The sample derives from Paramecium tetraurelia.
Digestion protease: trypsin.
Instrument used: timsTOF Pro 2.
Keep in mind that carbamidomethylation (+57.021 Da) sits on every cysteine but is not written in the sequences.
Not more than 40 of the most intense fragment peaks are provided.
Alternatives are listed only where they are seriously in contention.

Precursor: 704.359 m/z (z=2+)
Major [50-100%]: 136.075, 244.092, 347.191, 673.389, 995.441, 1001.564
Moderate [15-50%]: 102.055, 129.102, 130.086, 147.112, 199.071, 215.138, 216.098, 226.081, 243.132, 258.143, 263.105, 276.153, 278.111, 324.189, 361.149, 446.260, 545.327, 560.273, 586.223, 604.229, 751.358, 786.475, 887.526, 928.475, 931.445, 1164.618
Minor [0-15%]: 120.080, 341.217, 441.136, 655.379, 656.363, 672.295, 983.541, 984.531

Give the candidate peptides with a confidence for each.
ENYNTIQVVAEK [99%]

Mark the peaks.
m/z 147.112: y1
m/z 276.153: y2
m/z 347.191: y3
m/z 446.260: y4
m/z 545.327: y5
m/z 673.389: y6
m/z 786.475: y7
m/z 887.526: y8
m/z 1001.564: y9
m/z 1164.618: y10
m/z 244.092: b2
m/z 129.102: y1-18
m/z 130.086: y1-17
m/z 258.143: y2-18
m/z 655.379: y6-18
m/z 656.363: y6-17
m/z 983.541: y9-18
m/z 984.531: y9-17
m/z 226.081: b2-18
m/z 604.229: b5-18
m/z 102.055: a1
m/z 216.098: a2
m/z 215.138: int TI
m/z 278.111: int NY
m/z 341.217: int IQV
m/z 136.075: immonium Y

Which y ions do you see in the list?
y1, y2, y3, y4, y5, y6, y7, y8, y9 and y10.

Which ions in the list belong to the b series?
b2.